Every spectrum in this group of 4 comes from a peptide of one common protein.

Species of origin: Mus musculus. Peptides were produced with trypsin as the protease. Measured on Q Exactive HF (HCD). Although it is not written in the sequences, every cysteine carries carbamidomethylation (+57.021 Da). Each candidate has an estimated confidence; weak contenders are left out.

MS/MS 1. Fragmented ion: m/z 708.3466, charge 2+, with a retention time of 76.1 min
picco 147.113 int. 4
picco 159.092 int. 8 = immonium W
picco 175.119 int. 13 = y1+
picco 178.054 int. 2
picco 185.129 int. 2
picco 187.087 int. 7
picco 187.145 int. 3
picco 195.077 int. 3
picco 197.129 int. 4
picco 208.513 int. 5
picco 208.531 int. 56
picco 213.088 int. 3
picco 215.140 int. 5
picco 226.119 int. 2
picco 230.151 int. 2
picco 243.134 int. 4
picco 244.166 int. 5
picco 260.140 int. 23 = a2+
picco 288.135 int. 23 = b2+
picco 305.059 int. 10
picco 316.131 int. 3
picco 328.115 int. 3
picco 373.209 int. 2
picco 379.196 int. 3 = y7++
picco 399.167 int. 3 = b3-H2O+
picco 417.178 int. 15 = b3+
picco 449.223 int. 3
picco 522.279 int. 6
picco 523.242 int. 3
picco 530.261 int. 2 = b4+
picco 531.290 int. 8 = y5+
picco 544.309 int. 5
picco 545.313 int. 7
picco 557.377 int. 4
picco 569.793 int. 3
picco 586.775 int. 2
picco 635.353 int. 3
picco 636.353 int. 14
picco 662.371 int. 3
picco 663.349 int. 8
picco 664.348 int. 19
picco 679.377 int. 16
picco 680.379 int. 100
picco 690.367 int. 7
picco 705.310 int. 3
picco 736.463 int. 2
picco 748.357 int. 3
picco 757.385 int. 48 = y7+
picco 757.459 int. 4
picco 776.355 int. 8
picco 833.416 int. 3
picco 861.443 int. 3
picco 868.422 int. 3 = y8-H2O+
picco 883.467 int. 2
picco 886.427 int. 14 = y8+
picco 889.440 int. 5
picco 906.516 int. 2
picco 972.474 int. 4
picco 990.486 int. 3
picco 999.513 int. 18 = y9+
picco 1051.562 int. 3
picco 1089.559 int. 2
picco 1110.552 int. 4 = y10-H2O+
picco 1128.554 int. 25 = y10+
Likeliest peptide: TWELEPEGALDR, probability 0.99

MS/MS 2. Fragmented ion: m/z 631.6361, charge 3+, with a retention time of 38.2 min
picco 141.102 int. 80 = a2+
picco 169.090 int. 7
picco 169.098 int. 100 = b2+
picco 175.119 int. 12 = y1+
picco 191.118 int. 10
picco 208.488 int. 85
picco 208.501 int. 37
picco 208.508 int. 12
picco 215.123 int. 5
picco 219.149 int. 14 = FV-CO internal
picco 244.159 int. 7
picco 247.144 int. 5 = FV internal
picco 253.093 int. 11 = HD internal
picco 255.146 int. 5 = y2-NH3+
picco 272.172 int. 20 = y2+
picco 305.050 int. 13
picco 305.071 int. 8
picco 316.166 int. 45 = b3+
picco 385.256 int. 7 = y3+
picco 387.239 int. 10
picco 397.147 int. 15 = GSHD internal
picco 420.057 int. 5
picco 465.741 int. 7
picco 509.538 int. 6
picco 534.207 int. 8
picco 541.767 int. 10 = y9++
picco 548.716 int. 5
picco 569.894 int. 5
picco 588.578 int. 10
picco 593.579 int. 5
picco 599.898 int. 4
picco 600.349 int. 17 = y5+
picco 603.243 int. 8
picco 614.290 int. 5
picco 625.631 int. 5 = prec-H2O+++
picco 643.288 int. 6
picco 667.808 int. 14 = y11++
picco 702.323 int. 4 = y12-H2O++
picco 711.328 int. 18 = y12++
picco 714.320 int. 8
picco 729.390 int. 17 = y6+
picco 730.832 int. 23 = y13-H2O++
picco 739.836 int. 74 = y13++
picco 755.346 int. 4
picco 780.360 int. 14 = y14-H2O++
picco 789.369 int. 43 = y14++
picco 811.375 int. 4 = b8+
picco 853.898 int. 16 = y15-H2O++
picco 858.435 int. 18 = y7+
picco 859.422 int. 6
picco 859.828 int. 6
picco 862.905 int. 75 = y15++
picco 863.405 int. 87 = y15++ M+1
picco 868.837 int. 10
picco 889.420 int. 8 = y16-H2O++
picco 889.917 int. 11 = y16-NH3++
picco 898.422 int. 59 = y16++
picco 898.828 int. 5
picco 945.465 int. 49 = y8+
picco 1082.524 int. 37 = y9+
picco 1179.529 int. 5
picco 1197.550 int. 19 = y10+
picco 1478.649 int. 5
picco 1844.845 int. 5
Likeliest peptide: PAFVGSHDHSEESQLPR, probability 0.99

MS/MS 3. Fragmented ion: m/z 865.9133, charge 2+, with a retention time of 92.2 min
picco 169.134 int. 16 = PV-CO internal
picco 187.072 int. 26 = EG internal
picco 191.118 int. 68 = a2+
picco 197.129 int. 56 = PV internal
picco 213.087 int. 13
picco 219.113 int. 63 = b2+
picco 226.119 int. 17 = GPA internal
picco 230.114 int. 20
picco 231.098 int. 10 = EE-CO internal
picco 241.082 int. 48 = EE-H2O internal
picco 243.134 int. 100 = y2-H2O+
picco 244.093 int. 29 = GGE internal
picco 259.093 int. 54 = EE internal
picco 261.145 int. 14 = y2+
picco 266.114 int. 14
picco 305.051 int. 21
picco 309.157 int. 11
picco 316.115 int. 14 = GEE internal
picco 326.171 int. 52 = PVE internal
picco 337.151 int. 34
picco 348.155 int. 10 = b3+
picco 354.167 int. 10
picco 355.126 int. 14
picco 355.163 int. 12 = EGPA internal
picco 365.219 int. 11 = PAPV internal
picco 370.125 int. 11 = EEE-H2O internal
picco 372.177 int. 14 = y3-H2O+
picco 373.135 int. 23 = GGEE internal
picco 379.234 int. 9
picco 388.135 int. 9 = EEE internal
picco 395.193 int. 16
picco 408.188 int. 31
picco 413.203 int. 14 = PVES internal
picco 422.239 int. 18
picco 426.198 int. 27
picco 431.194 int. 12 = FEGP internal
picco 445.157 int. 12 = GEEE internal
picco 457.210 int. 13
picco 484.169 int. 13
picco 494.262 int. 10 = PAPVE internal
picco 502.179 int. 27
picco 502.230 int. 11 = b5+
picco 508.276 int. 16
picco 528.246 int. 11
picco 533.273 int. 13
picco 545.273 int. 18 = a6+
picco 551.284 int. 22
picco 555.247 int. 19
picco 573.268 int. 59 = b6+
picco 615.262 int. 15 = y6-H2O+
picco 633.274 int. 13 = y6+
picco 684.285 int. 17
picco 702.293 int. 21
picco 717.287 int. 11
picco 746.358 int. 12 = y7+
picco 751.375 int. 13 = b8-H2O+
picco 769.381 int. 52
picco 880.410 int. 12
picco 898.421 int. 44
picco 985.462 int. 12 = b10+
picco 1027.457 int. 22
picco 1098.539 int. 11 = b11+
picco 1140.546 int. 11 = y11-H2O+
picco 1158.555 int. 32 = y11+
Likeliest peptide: AFEGPAPVESLGGEEEI, probability 0.99

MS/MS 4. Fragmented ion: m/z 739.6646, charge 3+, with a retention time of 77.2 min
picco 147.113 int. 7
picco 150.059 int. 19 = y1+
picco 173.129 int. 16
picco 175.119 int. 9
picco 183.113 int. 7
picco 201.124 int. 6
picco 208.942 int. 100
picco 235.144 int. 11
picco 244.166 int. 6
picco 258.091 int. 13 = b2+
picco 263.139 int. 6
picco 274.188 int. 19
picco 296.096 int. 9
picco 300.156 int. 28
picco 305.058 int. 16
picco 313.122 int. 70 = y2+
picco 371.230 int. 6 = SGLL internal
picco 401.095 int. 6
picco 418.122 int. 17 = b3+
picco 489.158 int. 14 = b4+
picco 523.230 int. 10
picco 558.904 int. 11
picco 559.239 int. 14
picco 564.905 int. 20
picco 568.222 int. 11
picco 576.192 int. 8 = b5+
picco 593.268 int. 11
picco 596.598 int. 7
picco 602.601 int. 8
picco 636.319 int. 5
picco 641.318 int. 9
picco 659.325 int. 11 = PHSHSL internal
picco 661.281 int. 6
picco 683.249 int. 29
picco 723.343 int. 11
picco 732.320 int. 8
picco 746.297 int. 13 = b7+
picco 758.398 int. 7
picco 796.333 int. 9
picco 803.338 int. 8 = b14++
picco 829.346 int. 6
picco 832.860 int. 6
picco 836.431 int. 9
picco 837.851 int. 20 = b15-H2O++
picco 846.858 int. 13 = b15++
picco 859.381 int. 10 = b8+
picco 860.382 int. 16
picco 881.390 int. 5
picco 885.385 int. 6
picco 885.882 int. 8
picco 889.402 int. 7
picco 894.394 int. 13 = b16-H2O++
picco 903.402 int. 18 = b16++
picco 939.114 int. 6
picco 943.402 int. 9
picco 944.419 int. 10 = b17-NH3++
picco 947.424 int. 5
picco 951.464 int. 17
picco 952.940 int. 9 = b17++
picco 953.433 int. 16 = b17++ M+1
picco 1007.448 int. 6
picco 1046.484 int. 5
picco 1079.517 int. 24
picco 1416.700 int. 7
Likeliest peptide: CPCASGLLCQPHSHSLVYM, probability 0.99

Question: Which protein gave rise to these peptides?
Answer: Dickkopf-related protein 3 (Dkk3, Q9QUN9).

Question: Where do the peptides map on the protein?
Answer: TWELEPEGALDR (253-264), CPCASGLLCQPHSHSLVYM (265-283), PAFVGSHDHSEESQLPR (286-302), AFEGPAPVESLGGEEEI (333-349).

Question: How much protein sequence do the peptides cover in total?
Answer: 19%, that is 65 of 349 residues.